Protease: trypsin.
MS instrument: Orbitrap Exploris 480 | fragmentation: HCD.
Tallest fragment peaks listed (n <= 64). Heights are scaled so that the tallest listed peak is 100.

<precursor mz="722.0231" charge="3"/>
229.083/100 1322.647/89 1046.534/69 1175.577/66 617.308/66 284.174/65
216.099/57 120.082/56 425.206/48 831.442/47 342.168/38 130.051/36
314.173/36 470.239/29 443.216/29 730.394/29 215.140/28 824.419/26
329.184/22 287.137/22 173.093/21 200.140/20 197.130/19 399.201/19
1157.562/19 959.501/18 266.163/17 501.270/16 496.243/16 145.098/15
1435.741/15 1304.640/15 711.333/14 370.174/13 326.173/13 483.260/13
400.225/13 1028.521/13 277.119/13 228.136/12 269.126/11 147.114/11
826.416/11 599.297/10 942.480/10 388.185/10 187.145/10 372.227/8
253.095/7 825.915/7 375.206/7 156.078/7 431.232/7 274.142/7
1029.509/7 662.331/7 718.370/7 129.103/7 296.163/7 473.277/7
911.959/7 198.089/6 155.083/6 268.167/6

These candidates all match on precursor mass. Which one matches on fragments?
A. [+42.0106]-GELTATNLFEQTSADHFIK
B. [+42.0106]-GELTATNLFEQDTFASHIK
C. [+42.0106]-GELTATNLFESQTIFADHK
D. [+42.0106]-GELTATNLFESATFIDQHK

C - [+42.0106]-GELTATNLFESQTIFADHK. The matched b and y ions number 12 for A, 11 for B, 18 for C and 13 for D.

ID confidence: 0.99
Labelled peaks:
ion	m/z
b2	229.083
y11	1322.647
y9	1046.534
y10	1175.577
y5	617.308
y2	284.174
internal-TN	216.099
immonium F	120.082
b4-H2O	425.206
y7	831.442
b3	342.168
a3	314.173
y4	470.239
b4	443.216
y6	730.394
internal-LT	215.140
b8-H2O	824.419
internal-TNL	329.184
internal-ATN	287.137
internal-TA	173.093
internal-NL-CO	200.140
internal-LT-H2O	197.130
y3	399.201
y10-H2O	1157.562
y8	959.501
y2-H2O	266.163
b5-H2O	496.243
internal-TA-CO	145.098
y12	1435.741
y11-H2O	1304.640
b7-H2O	711.333
internal-ATNL	400.225
y9-H2O	1028.521
internal-FE	277.119
internal-NL	228.136
internal-ATN-H2O	269.126
y1	147.114
y14^2 M+1	826.416
y5-H2O	599.297
y8-NH3	942.480
internal-TATN	388.185
internal-LT-CO	187.145
internal-DH	253.095
y14^2	825.915
internal-NLF	375.206
internal-TAT	274.142
y9-NH3	1029.509
y12^2	718.370
y1-H2O	129.103
y16^2	911.959
internal-TN-H2O	198.089
internal-TA-H2O	155.083